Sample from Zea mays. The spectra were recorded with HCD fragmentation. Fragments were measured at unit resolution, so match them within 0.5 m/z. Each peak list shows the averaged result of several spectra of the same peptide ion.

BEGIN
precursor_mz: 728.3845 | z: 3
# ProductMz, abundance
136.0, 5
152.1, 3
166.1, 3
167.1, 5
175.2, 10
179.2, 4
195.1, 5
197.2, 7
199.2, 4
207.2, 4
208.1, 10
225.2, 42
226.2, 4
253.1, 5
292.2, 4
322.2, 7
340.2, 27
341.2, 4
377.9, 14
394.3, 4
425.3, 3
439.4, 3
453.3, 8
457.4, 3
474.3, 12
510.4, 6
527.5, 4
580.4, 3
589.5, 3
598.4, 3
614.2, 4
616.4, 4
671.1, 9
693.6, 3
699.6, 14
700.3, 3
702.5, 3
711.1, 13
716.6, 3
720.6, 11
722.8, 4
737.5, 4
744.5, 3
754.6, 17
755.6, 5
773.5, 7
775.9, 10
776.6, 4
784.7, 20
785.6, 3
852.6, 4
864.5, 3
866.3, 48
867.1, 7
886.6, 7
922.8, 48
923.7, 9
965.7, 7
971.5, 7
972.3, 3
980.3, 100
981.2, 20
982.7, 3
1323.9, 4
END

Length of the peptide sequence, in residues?
Residue count: 18.

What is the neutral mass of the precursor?
Multiplying (m/z − 1.00728) by 3 gives a neutral mass of 2182.132 Da.

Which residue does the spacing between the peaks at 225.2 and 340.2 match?
gap=115.0; residue=aspartate (D); residue mass=115.0

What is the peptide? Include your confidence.
SHDLYQVNMILDNLPVRR, firm, 99%

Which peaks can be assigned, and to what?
{"y1": 175.2, "a2": 197.2, "b2-H2O": 207.2, "b2-NH3": 208.1, "b2": 225.2, "b3-H2O": 322.2, "b3": 340.2, "y6^2": 377.9, "a4": 425.3, "b4": 453.3, "y4-NH3": 510.4, "y4": 527.5, "y10^2": 614.2, "b5": 616.4, "y11^2": 671.1, "y17^3": 699.6, "y12^2": 720.6, "y6-NH3": 737.5, "b6": 744.5, "y6": 754.6, "y6 iso1": 755.6, "y13-H2O^2 or y13-NH3^2": 775.9, "y13^2": 784.7, "y7-NH3": 852.6, "y14^2": 866.3, "y15^2": 922.8, "y8-NH3": 965.7, "y16^2": 980.3, "y8": 982.7}

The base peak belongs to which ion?
The annotation at m/z 980.3 is y16^2, which stands for the last 16 residues (DLYQVNMILDNLPVRR), charge 2+.

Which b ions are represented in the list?
b2, b3, b4, b5 and b6.

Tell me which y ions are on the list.
y1, y4, y6, y8, y10, y11, y12, y13, y14, y15, y16 and y17.